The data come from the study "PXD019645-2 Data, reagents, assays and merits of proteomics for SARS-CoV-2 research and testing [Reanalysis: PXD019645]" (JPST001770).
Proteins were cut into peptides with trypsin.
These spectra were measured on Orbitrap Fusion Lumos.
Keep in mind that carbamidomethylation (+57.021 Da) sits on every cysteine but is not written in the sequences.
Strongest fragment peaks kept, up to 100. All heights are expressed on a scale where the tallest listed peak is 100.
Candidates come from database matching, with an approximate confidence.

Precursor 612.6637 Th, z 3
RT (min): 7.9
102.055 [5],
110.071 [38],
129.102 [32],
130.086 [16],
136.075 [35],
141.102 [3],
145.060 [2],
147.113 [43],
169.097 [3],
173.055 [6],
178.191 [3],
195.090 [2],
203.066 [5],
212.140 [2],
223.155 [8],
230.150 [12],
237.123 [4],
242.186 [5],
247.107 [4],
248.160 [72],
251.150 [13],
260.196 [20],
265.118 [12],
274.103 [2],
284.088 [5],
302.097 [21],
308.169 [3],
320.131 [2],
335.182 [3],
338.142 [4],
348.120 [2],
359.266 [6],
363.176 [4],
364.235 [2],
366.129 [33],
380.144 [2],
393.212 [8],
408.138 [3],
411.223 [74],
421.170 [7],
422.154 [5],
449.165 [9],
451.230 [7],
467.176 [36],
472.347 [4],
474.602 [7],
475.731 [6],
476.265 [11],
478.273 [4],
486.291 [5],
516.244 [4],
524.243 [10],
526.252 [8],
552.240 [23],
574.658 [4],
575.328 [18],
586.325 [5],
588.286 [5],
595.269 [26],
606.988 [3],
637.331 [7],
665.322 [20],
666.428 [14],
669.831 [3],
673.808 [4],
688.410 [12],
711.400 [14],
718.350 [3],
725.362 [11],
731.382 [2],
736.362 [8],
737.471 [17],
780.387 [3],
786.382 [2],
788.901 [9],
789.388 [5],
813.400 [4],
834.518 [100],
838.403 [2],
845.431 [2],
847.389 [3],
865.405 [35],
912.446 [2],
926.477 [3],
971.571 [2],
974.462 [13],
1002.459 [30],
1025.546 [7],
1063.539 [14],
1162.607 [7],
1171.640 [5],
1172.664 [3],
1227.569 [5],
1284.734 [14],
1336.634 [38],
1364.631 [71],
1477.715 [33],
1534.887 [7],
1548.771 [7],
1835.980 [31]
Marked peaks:
- 834.518: y8
- 1364.631: b13
- 147.113: y1
- 110.071: imm(H)
- 1336.634: a13
- 865.405: b8
- 1477.715: b14
- 129.102: y1-H2O
- 1835.980: p
- 1002.459: b9
- 552.240: b5
- 302.097: b3
- 665.322: b6
- 260.196: y2
- 575.328: int. PAGHLV
- 737.471: y7
- 130.086: y1-NH3
- 1284.734: y12
- 711.400: y13++
- 666.428: y6
- 974.462: a9
- 251.150: int. LH
- 524.243: a5
- 788.901: b15++
- 223.155: int. LH-CO
- 736.362: b7
- 1534.887: y14
- 637.331: a6
- 451.230: int. HIAE
- 173.055: b2
- 359.266: y3
- 586.325: y11++
- 1227.569: b12
- 486.291: y9++
- 102.055: imm(E)
- 242.186: y2-H2O
- 1171.640: y11
- 284.088: b3-H2O
- 472.347: y4
- 673.808: b13-H2O++
- 338.142: int. AEH
- 363.176: int. HPAG
- 606.988: p-NH3+++
- 141.102: int. PA-CO
- 847.389: b8-H2O
- 308.169: int. GHL
- 169.097: int. PA
- 718.350: b7-H2O
- 364.235: int. LHI
- 274.103: a3
- 845.431: b16++
- 971.571: y9
- 145.060: a2
Possible identities: {"DGELHIAEHPAGHLVLK": "99%"}
Molecular formula: C82H130N24O24
Calculated mass: 1834.9690 Da
Precursor error: +0.2 ppm
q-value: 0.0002
Measured neutral mass: 1834.969 Da
Stretches of unproven order: D1-G2